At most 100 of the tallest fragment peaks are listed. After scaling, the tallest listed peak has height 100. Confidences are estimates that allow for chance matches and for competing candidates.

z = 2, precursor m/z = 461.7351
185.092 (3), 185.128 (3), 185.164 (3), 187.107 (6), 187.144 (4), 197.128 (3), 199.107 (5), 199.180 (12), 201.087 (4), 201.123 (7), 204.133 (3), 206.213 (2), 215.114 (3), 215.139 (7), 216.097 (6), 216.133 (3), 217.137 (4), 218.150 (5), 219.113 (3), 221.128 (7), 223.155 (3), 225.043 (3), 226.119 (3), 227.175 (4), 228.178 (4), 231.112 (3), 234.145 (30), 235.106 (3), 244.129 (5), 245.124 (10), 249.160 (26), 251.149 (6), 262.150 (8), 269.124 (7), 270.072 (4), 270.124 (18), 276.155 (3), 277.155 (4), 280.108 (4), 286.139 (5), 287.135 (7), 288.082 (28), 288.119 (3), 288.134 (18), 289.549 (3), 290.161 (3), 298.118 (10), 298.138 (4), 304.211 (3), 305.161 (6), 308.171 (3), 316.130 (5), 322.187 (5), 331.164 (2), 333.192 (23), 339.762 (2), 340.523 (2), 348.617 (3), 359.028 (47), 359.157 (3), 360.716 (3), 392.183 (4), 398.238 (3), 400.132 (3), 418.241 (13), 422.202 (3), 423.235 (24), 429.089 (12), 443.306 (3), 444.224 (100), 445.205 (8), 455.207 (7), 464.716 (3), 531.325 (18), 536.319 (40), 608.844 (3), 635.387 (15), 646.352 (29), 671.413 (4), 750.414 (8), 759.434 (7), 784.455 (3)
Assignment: DGDVITFR
Estimated probability: 99%
Modified residues: none | Elemental formula: C40H63N11O14 | Precursor mass error: +0.1 ppm | Bond coverage: 5 of 7 | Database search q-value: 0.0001 | Protein match: Ribosome-binding ATPase YchF (ychF, Q8KFN7) | Protein positions: 353-360 | Measured neutral mass: 921.456 Da
Explained peaks:
ion	m/z
y4	536.319
b3	288.082
y3	423.235
y5	635.387
y6	750.414
y2-17	305.161
y2	322.187
b3-18	270.072
Looks chimeric with: YLDIGVSR/2 at m/z 461.75, with y2 262.150, b2 277.155, b3 392.183, y4 418.241, y5 531.325, y6 646.352, y7 759.434

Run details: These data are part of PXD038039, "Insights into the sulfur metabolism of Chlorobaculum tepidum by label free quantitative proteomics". The sample was sourced from Chlorobaculum tepidum TLS. Recorded for this sample: material: whole cell lysate; time: 20 hours post incubation. Peptides were generated by digestion with trypsin. The spectra were recorded with HCD fragmentation.